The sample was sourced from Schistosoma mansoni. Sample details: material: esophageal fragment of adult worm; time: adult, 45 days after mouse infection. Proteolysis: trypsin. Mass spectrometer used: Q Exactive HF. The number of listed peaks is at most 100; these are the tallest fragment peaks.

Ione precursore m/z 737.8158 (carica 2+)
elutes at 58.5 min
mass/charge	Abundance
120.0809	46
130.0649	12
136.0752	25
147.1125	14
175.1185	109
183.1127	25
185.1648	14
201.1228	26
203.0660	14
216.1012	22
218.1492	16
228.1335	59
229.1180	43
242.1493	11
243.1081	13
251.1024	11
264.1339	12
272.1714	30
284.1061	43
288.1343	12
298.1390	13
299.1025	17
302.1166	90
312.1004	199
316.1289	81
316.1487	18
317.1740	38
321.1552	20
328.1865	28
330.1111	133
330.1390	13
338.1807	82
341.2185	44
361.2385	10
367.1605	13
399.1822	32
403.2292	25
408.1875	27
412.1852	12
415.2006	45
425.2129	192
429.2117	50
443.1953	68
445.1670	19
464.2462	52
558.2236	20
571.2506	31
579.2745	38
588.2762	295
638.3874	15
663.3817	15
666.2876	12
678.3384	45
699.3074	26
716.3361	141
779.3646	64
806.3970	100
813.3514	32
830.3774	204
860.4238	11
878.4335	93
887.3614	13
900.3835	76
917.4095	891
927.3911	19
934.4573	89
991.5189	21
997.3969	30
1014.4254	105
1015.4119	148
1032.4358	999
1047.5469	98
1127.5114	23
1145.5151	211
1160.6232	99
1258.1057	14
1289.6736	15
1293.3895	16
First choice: C[+39.9949]SVLDSNQYSYR, probability 70%; or something unlisted, probability 30%
Neutral mass: 1473.617 Da
Fragment assignments: 136.0752 (imm Y); 175.1185 (y1+); 201.1228 (internal LD-CO); 203.0660 (internal DS); 229.1180 (internal LD); 243.1081 (internal NQ); 251.1024 (internal YS); 298.1390 (internal LDS-H2O); 302.1166 (a3+); 312.1004 (b3-H2O+); 316.1487 (internal LDS); 321.1552 (y2-NH3+); 328.1865 (internal VLD); 330.1111 (b3+); 330.1390 (internal SNQ); 338.1807 (y2+); 408.1875 (y3-NH3+); 415.2006 (a4+); 425.2129 (y3+); 443.1953 (b4+); 445.1670 (internal DSNQ); 558.2236 (b5+); 571.2506 (y4-NH3+); 588.2762 (y4+); 699.3074 (y5-NH3+); 716.3361 (y5+); 813.3514 (y6-NH3+); 830.3774 (y6+); 887.3614 (b8+); 900.3835 (y7-NH3+); 917.4095 (y7+); 1014.4254 (y8-H2O+); 1015.4119 (y8-NH3+); 1032.4358 (y8+); 1127.5114 (y9-H2O+); 1145.5151 (y9+)